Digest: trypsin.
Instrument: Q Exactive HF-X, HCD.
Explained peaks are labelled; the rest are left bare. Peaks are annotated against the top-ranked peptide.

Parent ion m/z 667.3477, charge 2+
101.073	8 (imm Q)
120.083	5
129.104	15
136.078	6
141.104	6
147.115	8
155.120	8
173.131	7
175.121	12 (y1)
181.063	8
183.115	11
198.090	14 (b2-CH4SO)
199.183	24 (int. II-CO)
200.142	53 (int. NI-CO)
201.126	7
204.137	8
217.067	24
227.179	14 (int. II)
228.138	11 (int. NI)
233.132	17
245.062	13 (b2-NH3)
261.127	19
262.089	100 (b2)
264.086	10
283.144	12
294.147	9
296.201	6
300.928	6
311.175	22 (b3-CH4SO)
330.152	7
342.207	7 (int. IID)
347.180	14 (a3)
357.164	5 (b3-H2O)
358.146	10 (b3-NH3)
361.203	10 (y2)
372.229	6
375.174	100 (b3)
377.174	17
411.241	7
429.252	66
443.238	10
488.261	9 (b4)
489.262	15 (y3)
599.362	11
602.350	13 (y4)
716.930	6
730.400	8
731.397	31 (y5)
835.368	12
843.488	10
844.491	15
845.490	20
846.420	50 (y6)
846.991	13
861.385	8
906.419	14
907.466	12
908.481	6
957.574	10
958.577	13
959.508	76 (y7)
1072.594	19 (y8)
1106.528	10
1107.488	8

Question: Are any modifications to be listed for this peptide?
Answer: Yes. On the peptide: oxidation on M1.

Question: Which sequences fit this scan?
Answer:
1. M[Oxidation]NIIDELQWR [0.90]